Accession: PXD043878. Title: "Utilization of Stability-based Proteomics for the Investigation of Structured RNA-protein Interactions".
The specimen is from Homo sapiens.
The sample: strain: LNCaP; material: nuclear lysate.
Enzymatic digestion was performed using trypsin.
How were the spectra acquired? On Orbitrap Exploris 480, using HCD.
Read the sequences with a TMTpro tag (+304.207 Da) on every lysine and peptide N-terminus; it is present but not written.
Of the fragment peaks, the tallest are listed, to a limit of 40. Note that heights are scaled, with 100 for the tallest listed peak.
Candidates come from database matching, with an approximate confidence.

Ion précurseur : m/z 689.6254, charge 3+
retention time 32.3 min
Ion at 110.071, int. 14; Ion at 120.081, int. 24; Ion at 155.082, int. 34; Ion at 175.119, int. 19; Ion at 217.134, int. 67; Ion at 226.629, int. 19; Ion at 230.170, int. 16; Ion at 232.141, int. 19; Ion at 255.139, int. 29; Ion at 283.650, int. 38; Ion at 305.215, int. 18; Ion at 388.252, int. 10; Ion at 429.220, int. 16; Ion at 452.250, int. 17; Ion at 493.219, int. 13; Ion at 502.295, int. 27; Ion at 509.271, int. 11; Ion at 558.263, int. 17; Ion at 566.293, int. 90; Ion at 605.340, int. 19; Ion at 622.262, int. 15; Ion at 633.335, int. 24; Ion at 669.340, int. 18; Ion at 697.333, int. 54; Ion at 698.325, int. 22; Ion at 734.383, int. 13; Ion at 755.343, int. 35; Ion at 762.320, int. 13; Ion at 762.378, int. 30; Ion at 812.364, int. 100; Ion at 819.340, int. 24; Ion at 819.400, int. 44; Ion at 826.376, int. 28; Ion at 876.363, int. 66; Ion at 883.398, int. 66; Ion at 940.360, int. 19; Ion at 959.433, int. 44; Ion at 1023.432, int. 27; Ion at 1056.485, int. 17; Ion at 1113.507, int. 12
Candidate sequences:
#1 M(ox)GGMEGPFGGGM(diox)ENMGR (prob. 55%)
#2 M(ox)GGMEGPFGGGMENM(diox)GR (prob. 30%)
#3 other (prob. 15%)
The fragments leave the site open.
From protein: Heterogeneous nuclear ribonucleoprotein M (HNRNPM, P52272)
Organism: Homo sapiens
Precursor neutral mass: 2065.854 Da
Interpreted peaks, assuming the first: 566.293 [b3]; 883.398 [b6]; 697.333 [b4]; 819.400 [b6-CH4SO]; 762.378 [b5-CH4SO]; 826.376 [b5]; 502.295 [b3-CH4SO]; 633.335 [b4-CH4SO]; 120.081 [immonium F]; 175.119 [y1]; 940.360 [y9]; 232.141 [y2]; 305.215 [cleaved tag]; 669.340 [a4]; 452.250 [b1]; 509.271 [b2]